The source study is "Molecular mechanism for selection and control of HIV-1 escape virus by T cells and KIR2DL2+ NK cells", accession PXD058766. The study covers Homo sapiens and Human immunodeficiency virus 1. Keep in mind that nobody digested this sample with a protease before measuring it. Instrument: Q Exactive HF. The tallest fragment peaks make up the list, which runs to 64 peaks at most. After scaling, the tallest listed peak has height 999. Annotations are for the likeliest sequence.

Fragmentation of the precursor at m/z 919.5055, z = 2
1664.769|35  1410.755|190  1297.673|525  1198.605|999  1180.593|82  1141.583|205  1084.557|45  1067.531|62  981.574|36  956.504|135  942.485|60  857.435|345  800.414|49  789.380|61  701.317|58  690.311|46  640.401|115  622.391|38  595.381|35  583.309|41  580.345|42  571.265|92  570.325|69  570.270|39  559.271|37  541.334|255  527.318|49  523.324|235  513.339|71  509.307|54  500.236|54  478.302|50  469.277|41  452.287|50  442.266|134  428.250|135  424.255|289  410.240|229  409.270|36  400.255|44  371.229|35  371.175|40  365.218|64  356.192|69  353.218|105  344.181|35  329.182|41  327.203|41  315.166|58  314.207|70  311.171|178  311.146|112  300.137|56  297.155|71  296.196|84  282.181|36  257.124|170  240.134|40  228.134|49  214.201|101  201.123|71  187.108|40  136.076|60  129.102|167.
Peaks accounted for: 257.124 [y2+ +TH], 356.192 [y3+ +V], 469.277 [y4+ +L], 570.325 [y5+ +T], 800.414 [y7+ +TE], 857.435 [y8+ +G], 956.504 [y9+ +V], 1084.557 [y10+ +Q], 1141.583 [y11+ +G], 1198.605 [y12+ +G], 1297.673 [y13+ +V], 1410.755 [y14+ +L], 228.134 [b3+ +GAV], 315.166 [b4+ +S], 428.250 [b5+ +L], 541.334 [b6+ +L], 640.401 [b7+ +V], 981.574 [b11+], 1067.531 [y10-NH3+], 1180.593 [y12-H2O+], 297.155 [b4-H2O+], 410.240 [b5-H2O+], 523.324 [b6-H2O+], 622.391 [b7-H2O+], 400.255 [a5+], 513.339 [a6+], 187.108 [internal-VS], 201.123 [internal-SL], 296.196 [internal-SLL-H2O], 314.207 [internal-SLL], 327.203 [internal-LVGG], 344.181 [internal-ETL], 371.229 [internal-AVSL]
Possible sequences: {"GAVSLLVGGQVGTETLVTH": "99%"}
Cleavages seen: 14 of 18
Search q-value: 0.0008
Protein: Rhomboid domain-containing protein 3 (RHBDD3, Q9Y3P4)
Position in protein: 354-372
Species: Homo sapiens
Order taken from the database: G1-V3, T13-E14, T18-H19